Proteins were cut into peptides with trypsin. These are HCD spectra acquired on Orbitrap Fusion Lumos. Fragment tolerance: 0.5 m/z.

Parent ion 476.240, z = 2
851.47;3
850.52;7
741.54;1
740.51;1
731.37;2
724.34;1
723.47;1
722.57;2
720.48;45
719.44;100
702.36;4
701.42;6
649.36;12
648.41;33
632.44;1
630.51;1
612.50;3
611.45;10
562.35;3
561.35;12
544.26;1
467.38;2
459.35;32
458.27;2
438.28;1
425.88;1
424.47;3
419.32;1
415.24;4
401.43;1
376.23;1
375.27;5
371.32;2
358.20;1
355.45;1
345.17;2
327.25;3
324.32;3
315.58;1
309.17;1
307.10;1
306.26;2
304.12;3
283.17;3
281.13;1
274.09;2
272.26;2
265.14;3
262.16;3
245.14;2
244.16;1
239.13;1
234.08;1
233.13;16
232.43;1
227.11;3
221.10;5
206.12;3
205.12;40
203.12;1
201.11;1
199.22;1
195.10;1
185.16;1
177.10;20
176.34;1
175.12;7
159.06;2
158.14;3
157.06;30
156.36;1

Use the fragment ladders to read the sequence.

Precursor record: m/z 476.240 | charge 2+ | neutral mass 950.465 Da.

From the C-terminus, the y series, with water plus one proton (19.018) as its origin:
y1 175.12: +156.10 = R
y2 262.16: +87.04 = S
y3 375.27: +113.11 = L/I
y4 561.35: +186.08 = W
y5 648.41: +87.06 = S
y6 719.44: +71.03 = A
y7 850.52: +131.08 = M
Remaining mass between the last y ion and MH+: 100.95 = T

Reading the b ions from the N-terminus, with a proton (1.007) as the start:
b2 233.13: +232.12 = perhaps C + E, or M + T (order unknown)
b3 304.12: +70.99 = A

The spectrum is assigned to TMASWLSR, calculated mass 950.464 Da. These steps cannot tell L from I.

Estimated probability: 99%
Fragment assignments: 157.06 (y1-H2O); 175.12 (y1); 205.12 (a2); 233.13 (b2); 245.14 (y2-NH3); 262.16 (y2); 304.12 (b3); 375.27 (y3); 376.23 (y3 iso1); 561.35 (y4); 562.35 (y4 iso1); 648.41 (y5); 649.36 (y5 iso1); 701.42 (y6-H2O); 719.44 (y6); 720.48 (y6 iso1); 850.52 (y7); 851.47 (y7 iso1)